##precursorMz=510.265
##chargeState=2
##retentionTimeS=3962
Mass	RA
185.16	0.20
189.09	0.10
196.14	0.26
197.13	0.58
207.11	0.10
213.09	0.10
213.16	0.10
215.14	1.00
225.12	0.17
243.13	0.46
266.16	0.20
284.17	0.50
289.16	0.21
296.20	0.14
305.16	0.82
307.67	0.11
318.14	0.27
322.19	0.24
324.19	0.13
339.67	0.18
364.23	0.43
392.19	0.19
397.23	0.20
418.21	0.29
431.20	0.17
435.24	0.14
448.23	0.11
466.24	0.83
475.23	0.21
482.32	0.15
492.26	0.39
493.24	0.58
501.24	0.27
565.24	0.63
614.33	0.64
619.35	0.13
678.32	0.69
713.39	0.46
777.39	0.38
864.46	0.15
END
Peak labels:
215.14 → a2
225.12 → b2-H2O
243.13 → b2
289.16 → y2
307.67 → y5-CH4SO 2+
324.19 → b3-H2O
339.67 → y5 2+
418.21 → y3
501.24 → y4-CH4SO
565.24 → y4
614.33 → y5-CH4SO
678.32 → y5
713.39 → y6-CH4SO
777.39 → y6
Interpretation: ELVLM[Oxidation]ENR (99%)
Mods: oxidation on M5
Share of listed intensity explained: 44%
Protein match: Adenylylsulfate reductase, alpha subunit (apsA, Q8KE27)
Location: 269-276
Precursor neutral mass: 1018.515 Da
Cleavage: one end was not made by the enzyme
Order taken from the database: E1-L2, N7-R8

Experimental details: Source organism: Chlorobaculum tepidum TLS. Sample conditions: material: whole cell lysate; time: 40 hours post incubation. For digestion, trypsin was used. Fragmentation: HCD.